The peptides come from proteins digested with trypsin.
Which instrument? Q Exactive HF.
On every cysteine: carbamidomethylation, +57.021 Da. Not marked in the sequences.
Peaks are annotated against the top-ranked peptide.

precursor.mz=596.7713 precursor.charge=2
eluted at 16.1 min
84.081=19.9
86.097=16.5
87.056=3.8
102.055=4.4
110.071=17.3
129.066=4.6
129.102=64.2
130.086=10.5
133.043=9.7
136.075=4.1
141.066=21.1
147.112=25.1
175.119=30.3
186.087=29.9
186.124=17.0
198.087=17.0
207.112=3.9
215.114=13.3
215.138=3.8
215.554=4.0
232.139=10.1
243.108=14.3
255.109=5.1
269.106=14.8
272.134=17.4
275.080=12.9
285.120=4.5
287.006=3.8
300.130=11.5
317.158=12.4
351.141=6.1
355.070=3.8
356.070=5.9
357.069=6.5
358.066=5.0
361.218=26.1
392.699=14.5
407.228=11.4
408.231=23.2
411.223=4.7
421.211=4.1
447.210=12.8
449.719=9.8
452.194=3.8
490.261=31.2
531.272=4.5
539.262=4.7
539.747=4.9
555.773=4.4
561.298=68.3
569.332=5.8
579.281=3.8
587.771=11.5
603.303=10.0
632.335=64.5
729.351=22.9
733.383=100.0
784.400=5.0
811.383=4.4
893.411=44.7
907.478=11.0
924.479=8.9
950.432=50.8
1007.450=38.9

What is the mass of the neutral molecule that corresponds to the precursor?
1191.528 Da; that is (m/z − 1.00728) times 2.

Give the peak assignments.
87.06 -> a2; 102.06 -> imm. E; 129.07 -> GA internal; 133.04 -> imm. C(cam); 175.12 -> y1; 186.09 -> b3; 215.11 -> a4; 243.11 -> b4; 272.13 -> a5; 275.08 -> GGC internal; 300.13 -> b5; 361.22 -> y3; 447.21 -> y8^2; 490.26 -> y4; 539.75 -> y11^2; 561.30 -> y5; 587.77 -> parent-H2O^2; 632.34 -> y6; 733.38 -> y7; 893.41 -> y8; 950.43 -> y9; 1007.45 -> y10

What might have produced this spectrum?
GGAGGCTAAESVR (confident, 99%)